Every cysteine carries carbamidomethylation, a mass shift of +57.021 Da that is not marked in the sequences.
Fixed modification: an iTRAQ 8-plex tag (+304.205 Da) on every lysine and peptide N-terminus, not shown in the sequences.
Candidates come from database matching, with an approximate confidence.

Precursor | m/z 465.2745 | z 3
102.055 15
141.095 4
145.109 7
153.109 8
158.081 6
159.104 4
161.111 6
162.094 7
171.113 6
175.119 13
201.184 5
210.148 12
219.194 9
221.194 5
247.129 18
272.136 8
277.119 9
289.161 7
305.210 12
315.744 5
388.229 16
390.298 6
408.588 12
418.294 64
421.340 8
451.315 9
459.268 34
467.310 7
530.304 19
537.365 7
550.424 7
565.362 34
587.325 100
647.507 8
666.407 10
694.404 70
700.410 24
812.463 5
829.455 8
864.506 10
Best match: IEFLGNQLR
ID confidence: likely
Other contenders: IFELGNQLR (long shot)
The peaks leave doubt about the order of one residue pair.
Peak annotations for the first candidate:
y5+: 587.325
b3+: 694.404
b1+: 418.294
parent-H2O+++: 459.268
y6+: 700.410
y4+: 530.304
E immonium: 102.055
y1+: 175.119
whole tag: 305.210
a3+: 666.407
b5+: 864.506
int. EF: 277.119
int. LG: 171.113
a1+: 390.298

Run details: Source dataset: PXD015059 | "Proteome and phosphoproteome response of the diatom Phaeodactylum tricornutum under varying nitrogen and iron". Origin (species): Phaeodactylum tricornutum. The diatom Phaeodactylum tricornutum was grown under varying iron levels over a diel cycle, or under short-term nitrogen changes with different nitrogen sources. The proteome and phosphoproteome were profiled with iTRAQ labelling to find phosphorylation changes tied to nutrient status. Experimental condition: material: cells. The sample was digested using trypsin. Spectrometer: LTQ Orbitrap Velos.